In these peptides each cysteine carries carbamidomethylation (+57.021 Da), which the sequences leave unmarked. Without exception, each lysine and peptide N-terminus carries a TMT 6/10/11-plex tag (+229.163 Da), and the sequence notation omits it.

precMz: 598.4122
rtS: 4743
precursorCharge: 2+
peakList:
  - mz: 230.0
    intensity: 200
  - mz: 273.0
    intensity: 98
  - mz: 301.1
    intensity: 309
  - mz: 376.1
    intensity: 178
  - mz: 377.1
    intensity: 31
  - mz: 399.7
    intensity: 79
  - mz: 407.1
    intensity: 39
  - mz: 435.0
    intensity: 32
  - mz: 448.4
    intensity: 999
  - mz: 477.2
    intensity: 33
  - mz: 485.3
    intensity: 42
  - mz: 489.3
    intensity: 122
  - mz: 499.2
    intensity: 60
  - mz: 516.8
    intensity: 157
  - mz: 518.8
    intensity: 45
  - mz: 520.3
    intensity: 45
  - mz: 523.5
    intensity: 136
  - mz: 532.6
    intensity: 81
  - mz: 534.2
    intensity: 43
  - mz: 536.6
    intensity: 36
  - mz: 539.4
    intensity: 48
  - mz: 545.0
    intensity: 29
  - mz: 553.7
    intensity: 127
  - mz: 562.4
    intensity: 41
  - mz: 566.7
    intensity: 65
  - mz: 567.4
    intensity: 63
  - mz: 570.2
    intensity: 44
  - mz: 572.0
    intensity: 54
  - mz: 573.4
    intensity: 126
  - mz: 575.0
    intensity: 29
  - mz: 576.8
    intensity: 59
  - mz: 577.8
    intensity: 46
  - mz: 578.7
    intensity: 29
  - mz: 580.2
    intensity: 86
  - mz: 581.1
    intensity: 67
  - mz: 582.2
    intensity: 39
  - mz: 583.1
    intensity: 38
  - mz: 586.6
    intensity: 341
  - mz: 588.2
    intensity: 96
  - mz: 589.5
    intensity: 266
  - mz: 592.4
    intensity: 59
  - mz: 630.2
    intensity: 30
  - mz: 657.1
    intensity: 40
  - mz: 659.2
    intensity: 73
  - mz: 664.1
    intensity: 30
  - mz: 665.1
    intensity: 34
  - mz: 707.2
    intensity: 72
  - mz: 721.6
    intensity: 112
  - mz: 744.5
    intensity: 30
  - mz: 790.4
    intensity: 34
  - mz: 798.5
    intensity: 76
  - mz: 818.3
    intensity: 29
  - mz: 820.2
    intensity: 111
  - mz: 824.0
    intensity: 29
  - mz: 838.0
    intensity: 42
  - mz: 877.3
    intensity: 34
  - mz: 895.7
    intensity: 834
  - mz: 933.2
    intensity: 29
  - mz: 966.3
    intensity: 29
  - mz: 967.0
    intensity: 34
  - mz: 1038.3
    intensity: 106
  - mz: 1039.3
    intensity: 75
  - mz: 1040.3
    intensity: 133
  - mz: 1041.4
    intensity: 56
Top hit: APPLVIK (prob. 0.90)
Formula: C52[13C]8H104N10[15N]2O12
Precursor error: -0.6 ppm
Precursor neutral mass: 1194.810 Da
Termini: one end was not made by the enzyme
Fragment ions: 448.4 is y6++, 895.7 is y6, 301.1 is b1, 589.5 is precursor-H2O++, 376.1 is y1, 489.3 is y2, 820.2 is b6, 273.0 is a1, 588.2 is y3, 798.5 is y5, 707.2 is b5, 570.2 is y3-H2O, 477.2 is b3-H2O, 377.1 is y1 isotope

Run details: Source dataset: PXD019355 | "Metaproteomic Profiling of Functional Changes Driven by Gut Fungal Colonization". Sample source (organism): Mus musculus. Proteins were subjected to digestion with trypsin. Measured on Orbitrap Fusion Lumos (CID). Low-resolution MS/MS; allow 0.5 m/z on fragment masses.